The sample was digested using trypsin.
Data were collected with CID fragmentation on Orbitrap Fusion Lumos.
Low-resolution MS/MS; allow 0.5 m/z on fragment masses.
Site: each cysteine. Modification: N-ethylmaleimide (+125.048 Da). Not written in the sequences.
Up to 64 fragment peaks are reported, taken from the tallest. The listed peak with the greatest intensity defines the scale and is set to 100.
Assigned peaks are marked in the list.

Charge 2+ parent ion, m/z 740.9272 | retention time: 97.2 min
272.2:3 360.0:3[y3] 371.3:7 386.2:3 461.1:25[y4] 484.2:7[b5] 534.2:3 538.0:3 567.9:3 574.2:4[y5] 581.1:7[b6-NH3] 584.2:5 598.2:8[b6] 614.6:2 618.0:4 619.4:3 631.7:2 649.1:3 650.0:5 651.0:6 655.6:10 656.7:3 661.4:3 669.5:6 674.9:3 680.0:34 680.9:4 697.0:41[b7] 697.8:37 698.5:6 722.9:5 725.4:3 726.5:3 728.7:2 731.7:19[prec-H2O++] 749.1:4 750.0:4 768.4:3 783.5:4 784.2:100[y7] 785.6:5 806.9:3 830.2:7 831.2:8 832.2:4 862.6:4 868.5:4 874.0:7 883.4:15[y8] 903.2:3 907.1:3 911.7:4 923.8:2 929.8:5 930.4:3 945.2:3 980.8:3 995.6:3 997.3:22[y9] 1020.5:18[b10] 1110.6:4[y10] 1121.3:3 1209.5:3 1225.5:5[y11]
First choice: AAIDLNVPLITNAR
Certainty: 99%
PTMs: none; Calculated mass: 1479.8409 Da; Precursor error: -0.7 ppm; Explained intensity: 51%; Bonds covered: 8 of 13; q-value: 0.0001; Order taken from the database: A1-I3, P8-L9, N12-R14